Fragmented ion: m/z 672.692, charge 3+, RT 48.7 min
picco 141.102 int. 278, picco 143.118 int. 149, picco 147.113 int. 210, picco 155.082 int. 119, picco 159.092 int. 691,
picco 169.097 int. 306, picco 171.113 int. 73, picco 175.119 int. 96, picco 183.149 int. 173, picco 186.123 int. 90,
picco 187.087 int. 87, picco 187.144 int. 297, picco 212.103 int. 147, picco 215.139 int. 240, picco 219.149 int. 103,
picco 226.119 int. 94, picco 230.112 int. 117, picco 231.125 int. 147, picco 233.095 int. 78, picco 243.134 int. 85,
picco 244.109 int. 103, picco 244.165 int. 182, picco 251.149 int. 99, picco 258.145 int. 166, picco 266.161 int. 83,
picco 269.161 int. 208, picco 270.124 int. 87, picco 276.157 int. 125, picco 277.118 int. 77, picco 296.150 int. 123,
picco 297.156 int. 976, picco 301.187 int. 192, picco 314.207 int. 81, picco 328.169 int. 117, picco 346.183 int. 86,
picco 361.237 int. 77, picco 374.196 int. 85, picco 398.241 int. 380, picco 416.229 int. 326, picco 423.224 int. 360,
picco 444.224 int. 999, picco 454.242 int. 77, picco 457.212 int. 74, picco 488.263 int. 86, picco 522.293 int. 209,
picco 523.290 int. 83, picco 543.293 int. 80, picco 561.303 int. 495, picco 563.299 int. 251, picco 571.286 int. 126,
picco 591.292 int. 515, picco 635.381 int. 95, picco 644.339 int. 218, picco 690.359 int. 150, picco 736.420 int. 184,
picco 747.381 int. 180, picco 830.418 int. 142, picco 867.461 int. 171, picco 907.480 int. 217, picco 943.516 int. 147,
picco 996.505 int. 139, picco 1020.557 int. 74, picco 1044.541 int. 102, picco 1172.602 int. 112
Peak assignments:
147.113,y1 +K
276.157,y2 +E
423.224,y3 +F
522.293,y4 +V
635.381,y5 +L
736.420,y6 +T
867.461,y7 +M
996.505,y8 +E
266.161,b2 +KH
907.480,b8
454.242,b8++
1020.557,b9 +L
258.145,y2-H2O
361.237,b3-H2O
314.207,int TLV
159.092,imm W
Best candidate: KHLEVGWGLEMTLVFEK
Probability correct: 0.99
Modified residues: none | Molecular formula: C94H146N22O25S | Cleavages seen: 10 of 16 | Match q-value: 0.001 | Measured neutral mass: 2015.054 Da | Order not fixed by the main ion series: K1-H2, L3-G8

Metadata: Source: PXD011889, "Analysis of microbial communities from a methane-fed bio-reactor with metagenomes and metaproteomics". Conditions of this sample: organism: bioreactor microbial community (Methylocystis, Pseudoxanthomonas, Meiothermus); treatment: methane with selenate as electron acceptor. Peptides were produced with trypsin as the protease. Fragmentation by HCD; spectra measured on Q Exactive Plus.